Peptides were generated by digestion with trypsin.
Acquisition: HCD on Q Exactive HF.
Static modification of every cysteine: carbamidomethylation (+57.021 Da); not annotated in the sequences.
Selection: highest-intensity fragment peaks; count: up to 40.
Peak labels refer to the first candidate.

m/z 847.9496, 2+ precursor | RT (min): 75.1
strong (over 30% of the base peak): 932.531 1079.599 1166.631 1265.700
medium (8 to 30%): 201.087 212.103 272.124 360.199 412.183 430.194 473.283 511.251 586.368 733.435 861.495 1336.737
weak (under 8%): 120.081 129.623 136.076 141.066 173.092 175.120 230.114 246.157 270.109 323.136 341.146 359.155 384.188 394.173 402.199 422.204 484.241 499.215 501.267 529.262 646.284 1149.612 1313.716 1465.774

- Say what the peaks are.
  175.120 [y1] | 246.157 [y2] | 360.199 [y3] | 473.283 [y4] | 586.368 [y5] | 733.435 [y6] | 861.495 [y7] | 932.531 [y8] | 1079.599 [y9] | 1166.631 [y10] | 1265.700 [y11] | 1336.737 [y12] | 1465.774 [y13] | 230.114 [b3] | 359.155 [b4] | 430.194 [b5] | 529.262 [b6] | 1149.612 [y10-NH3] | 141.066 [b2-H2O] | 212.103 [b3-H2O] | 341.146 [b4-H2O] | 412.183 [b5-H2O] | 511.251 [b6-H2O] | 402.199 [a5] | 501.267 [a6] | 173.092 [internal TA] | 201.087 [internal AE] | 272.124 [internal AEA] | 120.081 [immonium F]

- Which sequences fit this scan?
  GTAEAVSFAQFLINAR - 0.99

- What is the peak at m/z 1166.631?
  What appears at m/z 1166.631 is y10, namely the last 10 residues (SFAQFLINAR), charge 1+.

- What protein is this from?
  Poly(RC)-binding protein 3-like (LOC116296707, A0A6P8HW35, Actinia tenebrosa), residues 394 to 409.

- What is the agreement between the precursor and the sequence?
  We calculate m/z 847.9467, so the error is +3.5 ppm.